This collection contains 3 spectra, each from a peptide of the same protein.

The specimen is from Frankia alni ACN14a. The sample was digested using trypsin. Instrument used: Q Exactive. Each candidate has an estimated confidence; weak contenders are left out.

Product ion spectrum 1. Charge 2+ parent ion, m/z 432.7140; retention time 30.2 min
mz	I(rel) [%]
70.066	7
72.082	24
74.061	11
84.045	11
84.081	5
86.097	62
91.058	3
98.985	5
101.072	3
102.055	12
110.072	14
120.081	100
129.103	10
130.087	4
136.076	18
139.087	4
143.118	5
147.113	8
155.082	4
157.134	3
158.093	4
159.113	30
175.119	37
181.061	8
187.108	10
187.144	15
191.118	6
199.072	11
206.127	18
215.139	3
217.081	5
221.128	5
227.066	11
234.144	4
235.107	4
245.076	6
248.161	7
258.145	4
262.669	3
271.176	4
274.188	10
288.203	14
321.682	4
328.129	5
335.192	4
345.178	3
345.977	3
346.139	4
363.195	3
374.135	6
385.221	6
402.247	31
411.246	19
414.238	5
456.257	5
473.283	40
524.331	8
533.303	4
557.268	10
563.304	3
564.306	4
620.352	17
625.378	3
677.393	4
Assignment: EDFANIR
Confidence: confident, 99%
Assignments: 84.045 [imm. E-H2O]; 86.097 [imm. L/I]; 102.055 [a(1)]; 120.081 [imm. F]; 158.093 [y(1)-NH3]; 175.119 [y(1)]; 217.081 [a(2)]; 227.066 [b(2)-H2O]; 245.076 [b(2)]; 271.176 [y(2)-NH3]; 288.203 [y(2)]; 374.135 [b(3)-H2O]; 385.221 [y(3)-NH3]; 402.247 [y(3)]; 456.257 [y(4)-NH3]; 473.283 [y(4)]; 620.352 [y(5)]

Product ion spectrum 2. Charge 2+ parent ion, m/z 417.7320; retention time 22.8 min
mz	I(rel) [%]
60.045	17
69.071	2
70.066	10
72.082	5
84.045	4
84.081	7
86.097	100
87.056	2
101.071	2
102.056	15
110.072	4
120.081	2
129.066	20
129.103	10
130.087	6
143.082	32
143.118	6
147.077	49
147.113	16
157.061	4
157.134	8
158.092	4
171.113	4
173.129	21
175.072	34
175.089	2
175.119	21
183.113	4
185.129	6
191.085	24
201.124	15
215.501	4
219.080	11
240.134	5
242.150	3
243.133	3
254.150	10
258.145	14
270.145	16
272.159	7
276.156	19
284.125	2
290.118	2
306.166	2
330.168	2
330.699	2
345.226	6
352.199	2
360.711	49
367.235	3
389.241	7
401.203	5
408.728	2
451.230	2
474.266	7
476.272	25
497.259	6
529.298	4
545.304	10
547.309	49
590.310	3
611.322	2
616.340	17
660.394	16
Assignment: SSLASIEK
Confidence: confident, 99%
Assignments: 60.045 [a(1)]; 84.045 [imm. E-H2O]; 84.081 [imm. K-NH3]; 86.097 [imm. L/I]; 102.056 [imm. E]; 129.103 [y(1)-H2O]; 130.087 [y(1)-NH3]; 147.077 [a(2)]; 147.113 [y(1)]; 157.061 [b(2)-H2O]; 157.134 [internal-LA-CO]; 173.129 [internal-SL-CO]; 175.072 [b(2)]; 183.113 [internal-SL-H2O]; 185.129 [internal-LA]; 201.124 [internal-SL]; 243.133 [internal-IE]; 254.150 [internal-SLA-H2O]; 258.145 [y(2)-H2O]; 270.145 [b(3)-H2O]; 272.159 [internal-SLA]; 276.156 [y(2)]; 330.168 [internal-SIE]; 330.699 [y(6) 2+]; 389.241 [y(3)]; 401.203 [internal-ASIE]; 408.728 [precursor-H2O 2+]; 476.272 [y(4)]; 529.298 [y(5)-H2O]; 547.309 [y(5)]; 660.394 [y(6)]
Further peaks fit a co-eluting peptide: SMAAEIGR, 2+, precursor 417.71. Ions: 175.119 [y(1)]; 219.080 [b(2)]; 290.118 [b(3)]; 345.226 [y(3)]; 474.266 [y(4)]; 545.304 [y(5)]; 616.340 [y(6)]

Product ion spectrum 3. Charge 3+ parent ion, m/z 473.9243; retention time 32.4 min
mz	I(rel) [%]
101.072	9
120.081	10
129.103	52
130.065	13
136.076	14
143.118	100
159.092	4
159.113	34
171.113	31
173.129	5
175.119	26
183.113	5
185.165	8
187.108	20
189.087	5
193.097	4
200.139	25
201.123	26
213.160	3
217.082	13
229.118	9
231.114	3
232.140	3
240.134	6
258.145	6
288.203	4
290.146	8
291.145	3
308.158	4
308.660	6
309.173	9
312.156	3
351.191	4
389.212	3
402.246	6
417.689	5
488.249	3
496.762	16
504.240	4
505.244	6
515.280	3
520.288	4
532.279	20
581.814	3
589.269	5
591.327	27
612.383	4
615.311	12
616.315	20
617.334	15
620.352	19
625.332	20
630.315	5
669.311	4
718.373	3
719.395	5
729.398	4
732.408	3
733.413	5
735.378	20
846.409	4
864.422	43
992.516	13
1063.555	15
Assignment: AVSVAKEDFANIR
Confidence: confident, 99%
Assignments: 120.081 [imm. F]; 143.118 [a(2)]; 159.113 [internal-VS-CO]; 171.113 [b(2)]; 175.119 [y(1)]; 187.108 [internal-VS]; 200.139 [internal-AK]; 240.134 [b(3)-H2O]; 258.145 [b(3)]; 288.203 [y(2)]; 402.246 [y(3)]; 488.249 [y(8)-NH3 2+]; 496.762 [y(8) 2+]; 532.279 [y(9) 2+]; 581.814 [y(10) 2+]; 620.352 [y(5)]; 625.332 [y(11) 2+]; 735.378 [y(6)]; 846.409 [y(7)-H2O]; 864.422 [y(7)]; 992.516 [y(8)]; 1063.555 [y(9)]

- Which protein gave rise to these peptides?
  Ribosome-recycling factor (frr, Q0RDQ6).

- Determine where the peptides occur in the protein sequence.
  AVSVAKEDFANIR (16-28), EDFANIR (22-28), SSLASIEK (73-80).

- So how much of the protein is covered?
  Coverage: 21 of 185 residues, 11%.